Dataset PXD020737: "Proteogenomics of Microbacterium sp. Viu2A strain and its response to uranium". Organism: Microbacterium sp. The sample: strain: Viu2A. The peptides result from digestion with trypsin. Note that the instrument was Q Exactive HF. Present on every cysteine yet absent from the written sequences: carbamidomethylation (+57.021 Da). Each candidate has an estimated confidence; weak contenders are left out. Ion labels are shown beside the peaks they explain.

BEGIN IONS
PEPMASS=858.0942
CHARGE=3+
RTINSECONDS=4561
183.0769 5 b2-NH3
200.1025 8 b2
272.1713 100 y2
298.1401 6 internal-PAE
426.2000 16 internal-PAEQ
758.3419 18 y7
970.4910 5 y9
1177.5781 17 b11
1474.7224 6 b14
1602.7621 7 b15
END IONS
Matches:
- AQSEAIEHPLTPAEQIVADANDPR (highly likely, 90%)
Modified residues: none
Calculated monoisotopic mass: 2571.2565 Da
Matched intensity: 100%
Bond coverage: 6 of 23
Measured neutral mass: 2571.261 Da
Order not shown by the fragments: A1-Q2, S3-T11, P12-E14, I16-V17, A18-D22, P23-R24